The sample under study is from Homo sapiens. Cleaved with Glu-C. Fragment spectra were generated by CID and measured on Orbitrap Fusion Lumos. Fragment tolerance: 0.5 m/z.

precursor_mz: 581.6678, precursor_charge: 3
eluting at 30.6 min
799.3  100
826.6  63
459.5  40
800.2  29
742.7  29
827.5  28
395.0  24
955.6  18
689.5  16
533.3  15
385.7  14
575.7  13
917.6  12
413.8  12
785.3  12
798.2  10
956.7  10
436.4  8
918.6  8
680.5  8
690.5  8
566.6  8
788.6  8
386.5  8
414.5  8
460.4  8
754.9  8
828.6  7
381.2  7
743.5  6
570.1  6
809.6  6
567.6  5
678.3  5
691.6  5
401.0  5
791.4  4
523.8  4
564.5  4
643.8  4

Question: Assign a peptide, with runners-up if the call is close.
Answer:
1. LYRQKVEPLRAELQ [0.99]

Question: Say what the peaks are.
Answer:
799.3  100 b13²⁺
826.6  63 y7
459.5  40 b7²⁺
800.2  29 unknown
742.7  29 b12²⁺
827.5  28 y7 13C
395.0  24 b6²⁺ or y10³⁺
955.6  18 y8
689.5  16 b5
533.3  15 b13³⁺ or a4
385.7  14 unknown
575.7  13 p-H2O³⁺
917.6  12 b7
413.8  12 y7²⁺
785.3  12 unknown
798.2  10 unknown
956.7  10 y8 13C
436.4  8 unknown
918.6  8 b7 13C
680.5  8 unknown
690.5  8 b5 13C
566.6  8 unknown
788.6  8 b6
386.5  8 unknown
414.5  8 unknown
460.4  8 unknown
754.9  8 unknown
828.6  7 unknown
381.2  7 unknown
743.5  6 unknown
570.1  6 unknown
809.6  6 unknown
567.6  5 unknown
678.3  5 unknown
691.6  5 unknown
401.0  5 unknown
791.4  4 unknown
523.8  4 unknown
564.5  4 b9²⁺
643.8  4 unknown

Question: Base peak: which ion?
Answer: m/z 799.3 is assigned as b13²⁺, that is, the first 13 residues (LYRQKVEPLRAEL), charge 2+.

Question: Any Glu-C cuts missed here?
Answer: 1 in total, after E12.

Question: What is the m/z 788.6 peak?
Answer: m/z 788.6 is due to b6, that is, the first 6 residues (LYRQKV), charge 1+.

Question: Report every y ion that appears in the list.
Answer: y7 and y8.